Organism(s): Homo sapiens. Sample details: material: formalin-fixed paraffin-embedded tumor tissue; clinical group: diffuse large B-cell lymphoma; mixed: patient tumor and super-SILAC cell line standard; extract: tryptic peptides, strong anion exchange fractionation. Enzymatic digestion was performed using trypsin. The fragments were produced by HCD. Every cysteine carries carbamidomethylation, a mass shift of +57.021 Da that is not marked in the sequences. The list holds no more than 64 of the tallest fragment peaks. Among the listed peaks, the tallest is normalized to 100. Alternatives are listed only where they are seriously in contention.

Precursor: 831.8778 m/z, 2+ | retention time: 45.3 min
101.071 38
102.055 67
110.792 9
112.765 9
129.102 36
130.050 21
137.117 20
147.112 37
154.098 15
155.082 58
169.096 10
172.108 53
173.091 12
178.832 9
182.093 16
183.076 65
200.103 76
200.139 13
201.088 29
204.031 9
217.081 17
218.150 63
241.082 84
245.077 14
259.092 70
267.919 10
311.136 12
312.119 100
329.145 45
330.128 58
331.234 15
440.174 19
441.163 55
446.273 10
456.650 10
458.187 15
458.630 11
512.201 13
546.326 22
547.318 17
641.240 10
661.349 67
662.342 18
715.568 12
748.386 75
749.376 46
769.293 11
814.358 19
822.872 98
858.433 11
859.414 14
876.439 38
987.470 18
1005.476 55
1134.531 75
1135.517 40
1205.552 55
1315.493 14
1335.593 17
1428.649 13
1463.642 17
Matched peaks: 147.112: y1 +K, 218.150: y2 +A, 331.234: y3 +L, 546.326: y5 +TN, 661.349: y6 +N[Deamidated], 748.386: y7 +S, 876.439: y8 +Q, 1005.476: y9 +E, 1134.531: y10 +E, 1205.552: y11 +A, 1463.642: y13 +EE, 200.103: b2 +QA, 329.145: b3 +E, 458.187: b4 +E, 129.102: y1-H2O, 200.139: y2-H2O, 858.433: y8-H2O, 859.414: y8-NH3, 987.470: y9-H2O, 182.093: b2-H2O, 183.076: b2-NH3, 311.136: b3-H2O, 312.119: b3-NH3, 440.174: b4-H2O, 441.163: b4-NH3, 512.201: b5-NH3, 641.240: b6-NH3, 769.293: b7-H2O, 1315.493: b12-NH3, 101.071: a1, 172.108: a2, 822.872: prec-H2O²⁺, 173.091: int. AE-CO, 201.088: int. AE, 217.081: int. N[Deamidated]T, 241.082: int. EE-H2O, 259.092: int. EE, 330.128: int. AEE, 102.055: E immonium
Candidate: QAEEAEEQSN[Deamidated]TNLAK, favoured; else QAEEAEEQSNTN[Deamidated]LAK, outside chance
The doubt is over which residue is modified.
Protein's organism: Homo sapiens